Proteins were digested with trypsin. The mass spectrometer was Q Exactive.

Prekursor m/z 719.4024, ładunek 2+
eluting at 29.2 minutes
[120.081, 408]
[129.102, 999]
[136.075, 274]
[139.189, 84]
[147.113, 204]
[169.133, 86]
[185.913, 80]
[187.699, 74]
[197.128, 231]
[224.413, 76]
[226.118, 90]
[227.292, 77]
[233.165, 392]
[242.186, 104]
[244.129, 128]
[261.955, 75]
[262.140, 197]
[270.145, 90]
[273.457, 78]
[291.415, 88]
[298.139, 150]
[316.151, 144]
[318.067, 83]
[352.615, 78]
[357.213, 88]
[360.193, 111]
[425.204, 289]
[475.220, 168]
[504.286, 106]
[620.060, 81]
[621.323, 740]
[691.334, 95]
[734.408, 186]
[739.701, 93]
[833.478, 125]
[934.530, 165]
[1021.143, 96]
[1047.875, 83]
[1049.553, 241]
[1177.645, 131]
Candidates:
1. FLKDTVLPVYDK	99%
Monoisotopic mass: 1436.7915 Da | Backbone bonds with an ion: 9 of 11
Fragment ions:
m/z 129.10: y1-H2O
m/z 621.32: y5
m/z 120.08: F immonium
m/z 233.17: a2
m/z 425.20: y3
m/z 136.08: Y immonium
m/z 1049.55: y9
m/z 197.13: PV internal
m/z 147.11: y1
m/z 262.14: y2
m/z 734.41: y6
m/z 475.22: PVYD internal
m/z 934.53: y8
m/z 298.14: DTV-H2O internal
m/z 316.15: DTV internal
m/z 1177.65: y10
m/z 244.13: y2-H2O
m/z 833.48: y7
m/z 360.19: PVY internal
m/z 504.29: b4
m/z 242.19: LK internal
m/z 357.21: LKD internal
m/z 169.13: PV-CO internal